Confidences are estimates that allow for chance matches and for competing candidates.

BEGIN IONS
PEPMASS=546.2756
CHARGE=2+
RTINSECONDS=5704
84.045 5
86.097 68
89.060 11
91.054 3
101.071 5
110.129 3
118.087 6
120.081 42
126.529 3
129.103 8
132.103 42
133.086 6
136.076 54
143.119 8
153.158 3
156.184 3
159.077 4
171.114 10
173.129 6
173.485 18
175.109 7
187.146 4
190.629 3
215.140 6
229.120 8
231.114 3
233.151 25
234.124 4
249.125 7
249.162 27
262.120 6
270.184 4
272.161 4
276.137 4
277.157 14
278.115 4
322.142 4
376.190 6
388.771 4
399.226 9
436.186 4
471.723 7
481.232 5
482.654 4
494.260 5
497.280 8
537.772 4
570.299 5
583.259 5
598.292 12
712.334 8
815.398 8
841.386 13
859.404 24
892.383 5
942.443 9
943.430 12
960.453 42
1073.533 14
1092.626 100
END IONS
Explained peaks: y1 +L 132.103, y2 +T 233.151, y4 +NF 494.260, y7 +TGY 815.398, b2 +YL 277.157, b5 +TGY 598.292, b6 +N 712.334, b7 +F 859.404, b8 +T 960.453, y2-H2O 215.140, b7-H2O 841.386, b8-H2O 942.443, b8-NH3 943.430, a2 249.162, a5 570.299, TG internal 159.077, FT-H2O internal 231.114, NF-CO internal 234.124, FT internal 249.125, NF internal 262.120, LTG internal 272.161, YN internal 278.115, TGY internal 322.142, TGYN internal 436.186, imm L/I 86.097, imm F 120.081, imm Y 136.076
Interpretation: YLTGYNFTL, probability 99%
Mods: none
Molecular formula: C53H74N10O15
Calculated mass: 1090.5335 Da
Bond coverage: 5 of 8
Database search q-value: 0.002
Protein match: Eukaryotic translation elongation factor 1 epsilon-1 (EEF1E1, O43324)
Neutral mass: 1090.537 Da

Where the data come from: Sample: Homo sapiens. Digestion protocol: none (no protease). Acquired on Orbitrap Fusion.